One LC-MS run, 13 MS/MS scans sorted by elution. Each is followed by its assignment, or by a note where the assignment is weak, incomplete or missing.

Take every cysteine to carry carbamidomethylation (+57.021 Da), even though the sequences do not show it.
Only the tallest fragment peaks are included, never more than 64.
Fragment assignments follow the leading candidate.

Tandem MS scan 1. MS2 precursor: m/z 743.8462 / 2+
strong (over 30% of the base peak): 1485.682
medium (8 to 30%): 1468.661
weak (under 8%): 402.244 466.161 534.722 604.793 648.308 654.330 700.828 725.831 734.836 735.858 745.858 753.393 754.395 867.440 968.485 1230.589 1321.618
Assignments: 402.244 y(3), 654.330 y(5), 734.836 precursor-H2O++, 753.393 y(6), 867.440 y(7), 968.485 y(8)
Peptide call: SSTQDTNVHDNLR (0.90)
Chemical formula: C58H95N21O25 | Mass error: -2.0 ppm | Cleavages seen: 5 of 12 | Protein match: E3 ubiquitin-protein ligase HEL2 (HEL2, Q05580) | Taxon: Saccharomyces cerevisiae

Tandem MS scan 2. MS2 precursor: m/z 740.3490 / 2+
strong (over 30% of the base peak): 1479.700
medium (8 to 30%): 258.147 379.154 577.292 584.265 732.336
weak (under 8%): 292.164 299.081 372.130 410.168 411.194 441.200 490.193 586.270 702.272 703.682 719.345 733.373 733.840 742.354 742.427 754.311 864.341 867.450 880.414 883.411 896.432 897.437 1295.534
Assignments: 258.147 y(2)-H2O, 292.164 b(2), 584.265 b(4), 586.270 y(9)-NH3++, 733.373 y(6), 896.432 y(7), 897.437 y(7) M+1, 1479.700 precursor
Peptide call: KYYEYQSELEK (0.90)
Chemical formula: C68H98N14O23 | Mass error: -6.4 ppm | Cleavages seen: 3 of 10 | Protein match: Large ribosomal subunit protein mL46 (MRPL17, P36528) | Taxon: Saccharomyces cerevisiae

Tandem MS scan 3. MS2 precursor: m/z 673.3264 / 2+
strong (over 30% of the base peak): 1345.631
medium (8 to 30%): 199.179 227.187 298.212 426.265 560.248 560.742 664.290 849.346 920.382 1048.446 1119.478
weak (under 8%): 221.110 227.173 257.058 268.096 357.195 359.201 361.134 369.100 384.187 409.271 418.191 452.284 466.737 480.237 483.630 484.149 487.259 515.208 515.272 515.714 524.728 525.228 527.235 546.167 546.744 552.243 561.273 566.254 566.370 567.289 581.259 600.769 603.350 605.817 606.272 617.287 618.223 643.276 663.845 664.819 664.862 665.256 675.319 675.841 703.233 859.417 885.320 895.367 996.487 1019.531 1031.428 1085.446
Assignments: 199.179 a(2), 227.173 b(2), 298.212 b(3), 426.265 b(4), 515.714 y(9)-H2O++, 524.728 y(9)++, 525.228 y(9)++ M+1, 560.248 y(10)++, 664.819 precursor-NH3++, 849.346 y(7), 920.382 y(8), 1031.428 y(9)-NH3, 1048.446 y(9), 1119.478 y(10)
Peptide call: LLAQAEDEDDVK (0.90)
Chemical formula: C56H92N14O24 | Mass error: -2.0 ppm | Cleavages seen: 4 of 11 | Protein match: Helicase SWR1 (SWR1, Q05471) | Taxon: Saccharomyces cerevisiae

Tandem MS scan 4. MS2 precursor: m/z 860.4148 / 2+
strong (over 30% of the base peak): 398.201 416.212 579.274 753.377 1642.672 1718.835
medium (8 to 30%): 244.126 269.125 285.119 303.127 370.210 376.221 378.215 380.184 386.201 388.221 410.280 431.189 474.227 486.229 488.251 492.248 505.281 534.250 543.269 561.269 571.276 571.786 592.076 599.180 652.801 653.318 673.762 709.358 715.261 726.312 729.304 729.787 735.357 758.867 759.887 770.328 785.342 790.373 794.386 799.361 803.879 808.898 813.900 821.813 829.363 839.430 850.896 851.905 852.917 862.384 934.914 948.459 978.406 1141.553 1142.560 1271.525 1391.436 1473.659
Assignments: 285.119 b(3)-H2O, 303.127 b(3), 398.201 b(4)-H2O, 416.212 b(4), 561.269 b(5)-H2O, 571.276 y(9)++, 579.274 b(5), 652.801 y(10)++, 709.358 y(11)++, 735.357 y(6)-H2O, 753.377 y(6), 759.887 y(12)++, 794.386 y(13)-H2O++, 851.905 precursor-NH3++, 1141.553 y(9), 1142.560 y(9) M+1
Peptide call: NSTIYPQYYSNELK (0.90)
Chemical formula: C78H114N18O26 | Mass error: -0.1 ppm | Cleavages seen: 5 of 13 | Protein match: Membrane-anchored lipid-binding protein SIP3 (SIP3, P38717) | Taxon: Saccharomyces cerevisiae

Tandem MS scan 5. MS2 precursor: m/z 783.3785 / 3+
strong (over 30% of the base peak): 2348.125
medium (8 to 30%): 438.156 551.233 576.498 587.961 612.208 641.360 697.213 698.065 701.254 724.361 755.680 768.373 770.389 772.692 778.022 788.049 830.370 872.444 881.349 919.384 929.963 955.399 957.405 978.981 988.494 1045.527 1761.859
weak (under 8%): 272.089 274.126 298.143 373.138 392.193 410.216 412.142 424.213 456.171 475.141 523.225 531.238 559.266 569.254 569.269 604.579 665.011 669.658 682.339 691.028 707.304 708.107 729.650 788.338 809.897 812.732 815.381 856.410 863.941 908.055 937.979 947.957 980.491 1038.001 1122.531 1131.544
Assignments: 373.138 b(3), 456.171 b(4)-H2O, 569.254 b(5)-H2O, 682.339 b(6)-H2O, 724.361 y(13)++, 872.444 y(16)-H2O++, 937.979 y(17)++, 988.494 y(18)++, 1045.527 y(19)++, 1761.859 y(16), 2348.125 precursor
Peptide call: EENTIINSETESTTHSAPFLK (0.90)
Chemical formula: C100H158N26O39 | Mass error: -1.8 ppm | Cleavages seen: 5 of 20 | Protein match: Protein BNI4 (BNI4, P53858) | Taxon: Saccharomyces cerevisiae

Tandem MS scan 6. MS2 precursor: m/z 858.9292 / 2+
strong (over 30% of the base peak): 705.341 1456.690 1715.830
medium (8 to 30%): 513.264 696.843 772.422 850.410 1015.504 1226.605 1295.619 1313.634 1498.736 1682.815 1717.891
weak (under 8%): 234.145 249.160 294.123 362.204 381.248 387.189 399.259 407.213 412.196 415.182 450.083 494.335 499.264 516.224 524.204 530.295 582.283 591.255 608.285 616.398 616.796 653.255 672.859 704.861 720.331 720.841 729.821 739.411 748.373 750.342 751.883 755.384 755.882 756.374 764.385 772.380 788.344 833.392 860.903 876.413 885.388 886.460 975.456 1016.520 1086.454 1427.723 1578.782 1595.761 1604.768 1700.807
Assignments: 362.204 y(4), 412.196 int(PWQ), 499.264 y(5), 705.341 b(12)-NH3++, 720.331 y(13)-NH3++, 748.373 b(13)-H2O++, 850.410 precursor-NH3++, 1456.690 y(13)
Peptide call: LFPWQNVGEFHASGK (0.60)

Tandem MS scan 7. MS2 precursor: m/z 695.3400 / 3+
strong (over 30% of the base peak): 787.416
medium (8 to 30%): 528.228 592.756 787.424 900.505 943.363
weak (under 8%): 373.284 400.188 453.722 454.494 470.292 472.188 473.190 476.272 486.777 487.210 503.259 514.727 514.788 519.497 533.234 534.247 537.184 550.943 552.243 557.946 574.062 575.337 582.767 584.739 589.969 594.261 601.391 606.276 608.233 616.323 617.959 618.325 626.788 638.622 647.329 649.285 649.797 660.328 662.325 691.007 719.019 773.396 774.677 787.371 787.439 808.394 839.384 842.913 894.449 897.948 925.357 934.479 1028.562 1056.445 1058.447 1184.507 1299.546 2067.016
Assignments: 472.188 b(7)++, 476.272 y(4), 514.788 y(9)++, 528.228 int(PDVSE), 537.184 int(YDEE), 552.243 b(4)-H2O, 575.337 y(5), 592.756 b(9)++, 787.416 y(7), 839.384 b(14)-H2O++, 894.449 y(15)-H2O++, 900.505 y(8), 925.357 b(7)-H2O, 943.363 b(7), 1028.562 y(9), 1056.445 b(8), 1184.507 b(9)
Peptide call: DYKYDEEIQLPDVSELK (0.90)
Chemical formula: C93H142N20O34 | Mass error: -0.7 ppm | Cleavages seen: 6 of 16 | Protein match: Intermembrane lipid transfer protein VPS13 (VPS13, Q07878) | Taxon: Saccharomyces cerevisiae

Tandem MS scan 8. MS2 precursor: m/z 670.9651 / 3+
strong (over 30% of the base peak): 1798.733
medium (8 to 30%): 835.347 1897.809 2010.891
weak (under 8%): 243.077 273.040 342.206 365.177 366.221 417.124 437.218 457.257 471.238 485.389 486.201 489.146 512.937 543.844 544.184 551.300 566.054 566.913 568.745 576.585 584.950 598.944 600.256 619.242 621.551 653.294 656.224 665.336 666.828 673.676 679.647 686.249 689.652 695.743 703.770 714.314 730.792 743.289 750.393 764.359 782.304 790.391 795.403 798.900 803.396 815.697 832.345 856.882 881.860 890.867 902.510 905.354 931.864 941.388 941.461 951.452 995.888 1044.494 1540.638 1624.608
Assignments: 342.206 b(3), 471.238 b(4), 489.146 int(EEDD), 551.300 y(4), 600.256 b(10)-H2O++, 730.792 b(12)++, 832.345 b(7), 835.347 y(13)++, 890.867 y(14)-H2O++, 941.461 y(7), 1540.638 y(12), 1798.733 y(14), 1897.809 y(15), 2010.891 precursor
Peptide call: LVEEDDMHTFNEWFAK (0.90)
Chemical formula: C91H127N21O29S | Mass error: -4.7 ppm | Cleavages seen: 7 of 15 | Protein match: eIF-2-alpha kinase activator GCN1 (GCN1, P33892) | Taxon: Saccharomyces cerevisiae

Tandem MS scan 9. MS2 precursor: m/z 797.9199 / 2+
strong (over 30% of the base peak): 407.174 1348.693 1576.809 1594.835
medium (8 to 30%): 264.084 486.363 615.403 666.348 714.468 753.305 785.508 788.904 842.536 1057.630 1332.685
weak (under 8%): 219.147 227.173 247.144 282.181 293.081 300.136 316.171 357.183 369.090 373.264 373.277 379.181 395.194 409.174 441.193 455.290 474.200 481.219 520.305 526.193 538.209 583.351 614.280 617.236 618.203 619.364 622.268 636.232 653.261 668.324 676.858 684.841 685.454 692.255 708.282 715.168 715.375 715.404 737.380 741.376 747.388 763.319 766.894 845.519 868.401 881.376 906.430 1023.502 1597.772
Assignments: 219.147 a(2), 227.173 int(IL), 247.144 b(2), 373.277 y(3), 379.181 a(3), 407.174 b(3), 486.363 y(4), 520.305 y(10)-H2O++, 538.209 b(4), 615.403 y(5), 666.348 y(12)-NH3++, 714.468 y(6), 715.375 y(13)-H2O++, 753.305 b(6), 785.508 y(7), 788.904 precursor-H2O++, 842.536 y(8), 881.376 b(8), 1057.630 y(10), 1348.693 y(12), 1594.835 precursor
Peptide call: FVCMNTGAVEILLK (0.99)
Chemical formula: C71H119N17O20S2 | Mass error: -0.4 ppm | Cleavages seen: 9 of 13 | Protein match: Target of rapamycin complex 1 subunit KOG1 (KOG1, P38873) | Taxon: Saccharomyces cerevisiae

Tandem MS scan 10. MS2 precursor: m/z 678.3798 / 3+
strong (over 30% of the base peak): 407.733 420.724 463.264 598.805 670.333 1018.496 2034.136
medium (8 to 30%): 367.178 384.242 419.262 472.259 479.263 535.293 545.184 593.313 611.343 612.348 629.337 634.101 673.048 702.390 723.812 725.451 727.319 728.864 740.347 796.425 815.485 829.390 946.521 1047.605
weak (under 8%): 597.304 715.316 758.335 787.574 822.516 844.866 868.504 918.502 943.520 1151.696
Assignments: 419.262 y(7)++, 420.724 b(8)++, 598.805 b(11)++, 611.343 y(5), 670.333 b(6)
Peptide call: TNVAHFGLIQDIIIDHVK (0.60)

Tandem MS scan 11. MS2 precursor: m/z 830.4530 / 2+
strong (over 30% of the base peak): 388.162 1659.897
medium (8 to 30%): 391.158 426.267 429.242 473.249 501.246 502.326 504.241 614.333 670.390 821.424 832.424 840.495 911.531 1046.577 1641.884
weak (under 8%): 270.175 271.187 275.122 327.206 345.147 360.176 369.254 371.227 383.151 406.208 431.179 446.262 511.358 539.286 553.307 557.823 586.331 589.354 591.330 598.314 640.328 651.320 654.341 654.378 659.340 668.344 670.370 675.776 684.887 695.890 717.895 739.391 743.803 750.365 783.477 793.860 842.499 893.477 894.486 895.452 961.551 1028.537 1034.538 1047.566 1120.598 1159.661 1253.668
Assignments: 360.176 a(3), 371.227 y(3)-H2O, 388.162 b(3), 501.246 b(4), 502.326 y(4), 589.354 y(5), 614.333 b(5), 684.887 y(12)-H2O++, 1046.577 y(9), 1159.661 y(10), 1253.668 b(11)-H2O, 1659.897 precursor
Peptide call: CLNIISEQLSILEK (0.90)
Chemical formula: C72H126N18O24S | Mass error: +0.1 ppm | Cleavages seen: 5 of 13 | Protein match: Autophagy-related protein 34 (ATG34, Q12292) | Taxon: Saccharomyces cerevisiae

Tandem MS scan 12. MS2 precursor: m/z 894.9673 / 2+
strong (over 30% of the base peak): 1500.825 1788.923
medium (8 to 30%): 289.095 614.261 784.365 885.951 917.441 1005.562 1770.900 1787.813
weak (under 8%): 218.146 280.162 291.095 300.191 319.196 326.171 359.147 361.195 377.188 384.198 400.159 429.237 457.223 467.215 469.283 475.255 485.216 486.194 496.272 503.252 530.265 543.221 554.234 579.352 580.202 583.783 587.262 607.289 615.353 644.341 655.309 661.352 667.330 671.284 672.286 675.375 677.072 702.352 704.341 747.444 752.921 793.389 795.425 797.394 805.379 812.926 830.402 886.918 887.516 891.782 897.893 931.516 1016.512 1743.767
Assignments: 218.146 y(2), 289.095 b(2), 319.196 y(3), 326.171 int(PVE), 457.223 a(4), 467.215 b(4)-H2O, 485.216 b(4), 496.272 int(PVEGL), 579.352 y(5), 614.261 b(5), 644.341 y(12)-NH3++, 671.284 b(6), 784.365 b(7), 795.425 y(7), 885.951 precursor-H2O++, 1005.562 y(9), 1500.825 y(14), 1788.923 precursor
Peptide call: CQPVEGLPLDTLFTAK (0.90)
Chemical formula: C80H129N19O25S | Mass error: +4.1 ppm | Cleavages seen: 9 of 15 | Protein match: Diacylglycerol pyrophosphate phosphatase 1 (DPP1, Q05521) | Taxon: Saccharomyces cerevisiae

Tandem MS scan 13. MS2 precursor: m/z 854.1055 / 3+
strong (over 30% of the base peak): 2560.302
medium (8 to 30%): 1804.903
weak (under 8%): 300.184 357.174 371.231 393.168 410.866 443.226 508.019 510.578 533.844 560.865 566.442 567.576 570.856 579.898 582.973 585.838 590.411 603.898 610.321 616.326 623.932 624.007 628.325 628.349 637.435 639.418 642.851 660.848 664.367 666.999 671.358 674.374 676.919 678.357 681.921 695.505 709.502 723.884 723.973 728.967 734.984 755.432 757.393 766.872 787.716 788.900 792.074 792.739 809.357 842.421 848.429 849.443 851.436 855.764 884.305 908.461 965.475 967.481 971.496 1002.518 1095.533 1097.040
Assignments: 300.184 b(3), 371.231 b(4), 610.321 b(7)-H2O, 628.325 b(7), 642.851 y(12)++, 678.357 y(6), 788.900 y(14)++, 848.429 precursor-NH3+++, 967.481 b(10)-NH3, 1002.518 y(18)++, 1095.533 b(21)++, 1804.903 y(16), 2560.302 precursor
Peptide call: VSLADAAQVEYEVGHSLLGSYVPR (0.90)
Chemical formula: C114H178N30O37 | Mass error: -0.9 ppm | Cleavages seen: 9 of 23 | Protein match: Chromatin structure-remodeling complex protein RSC14 (LDB7, P38210) | Taxon: Saccharomyces cerevisiae

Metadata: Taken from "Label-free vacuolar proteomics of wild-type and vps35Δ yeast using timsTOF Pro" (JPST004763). This sample is of Saccharomyces cerevisiae origin. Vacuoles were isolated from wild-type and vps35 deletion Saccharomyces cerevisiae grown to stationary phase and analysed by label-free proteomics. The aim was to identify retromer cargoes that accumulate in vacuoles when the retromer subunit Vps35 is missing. The sample: strain: BY4741; material: isolated vacuoles; genotype: vps35 deletion; time: stationary phase. Proteolytic enzyme: trypsin. Instrument of acquisition: timsTOF Pro.